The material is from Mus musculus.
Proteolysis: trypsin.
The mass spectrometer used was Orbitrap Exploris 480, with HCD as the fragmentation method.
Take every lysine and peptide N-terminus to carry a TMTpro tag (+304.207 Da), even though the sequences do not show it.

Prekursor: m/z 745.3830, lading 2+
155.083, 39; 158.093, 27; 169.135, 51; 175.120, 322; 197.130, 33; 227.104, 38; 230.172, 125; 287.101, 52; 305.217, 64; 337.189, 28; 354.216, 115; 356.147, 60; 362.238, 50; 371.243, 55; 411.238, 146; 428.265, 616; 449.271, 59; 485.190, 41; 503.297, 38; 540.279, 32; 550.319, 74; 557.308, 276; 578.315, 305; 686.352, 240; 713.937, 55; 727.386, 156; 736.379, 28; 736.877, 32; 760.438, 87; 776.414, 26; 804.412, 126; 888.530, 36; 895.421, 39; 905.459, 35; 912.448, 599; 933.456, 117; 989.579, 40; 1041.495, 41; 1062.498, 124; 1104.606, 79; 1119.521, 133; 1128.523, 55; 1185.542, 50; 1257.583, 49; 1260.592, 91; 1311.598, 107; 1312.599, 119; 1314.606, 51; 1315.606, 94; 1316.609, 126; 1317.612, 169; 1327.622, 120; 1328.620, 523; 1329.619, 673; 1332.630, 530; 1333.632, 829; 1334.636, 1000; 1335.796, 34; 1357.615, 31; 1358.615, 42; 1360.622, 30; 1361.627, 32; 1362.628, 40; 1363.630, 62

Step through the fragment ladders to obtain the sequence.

With m/z 745.3830 and charge 2+, the precursor has a neutral mass of 1488.751 Da.

y series, read from the C-terminus, beginning at water plus a proton (19.018):
y1 175.120: +156.102 = R
y3 371.243: +196.123 = a mass that would fit P + V
y4 428.265: +57.022 = G
y5 557.308: +129.043 = E
y6 686.352: +129.044 = E
y8 912.448: +226.096 = a mass that would fit E + P
y9 1041.495: +129.047 = E
y10 1128.523: +87.028 = S
From the last y ion to the whole peptide (MH+): 361.24 = G with the terminal +304.21

The b ions, taken from the N-terminus, build up from a proton (1.007):
b1 362.238: +361.231 = G with the terminal +304.21
b2 449.271: +87.033 = S
b3 578.315: +129.044 = E
b5 804.412: +226.097 = a mass that would fit E + P
b6 933.456: +129.044 = E
b7 1062.498: +129.042 = E
b8 1119.521: +57.023 = G
From the last b ion to the whole peptide (MH+ - H2O): 352.23 = a gap of unknown composition

Partial sequence: GSE[gap 226.097]EEG[gap 196.123]R.

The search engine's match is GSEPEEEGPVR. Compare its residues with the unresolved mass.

- PE: calculated 226.095, observed 226.097
- PV: calculated 196.121, observed 196.123
Whole peptide: calculated 1488.738 Da, measured 1488.751.

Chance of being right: 99%
Assigned peaks:
mz,ion
158.093,y1-NH3
175.120,y1
305.217,intact tag
354.216,y3-NH3
356.147,internal-EPE
362.238,b1
371.243,y3
411.238,y4-NH3
428.265,y4
449.271,b2
485.190,internal-EPEE
540.279,y5-NH3
550.319,a3
557.308,y5
578.315,b3
686.352,y6
736.379,prec-H2O²⁺
736.877,prec-H2O²⁺ M+1
776.414,a5
804.412,b5
895.421,y8-NH3
905.459,a6
912.448,y8
933.456,b6
1041.495,y9
1062.498,b7
1119.521,b8
1128.523,y10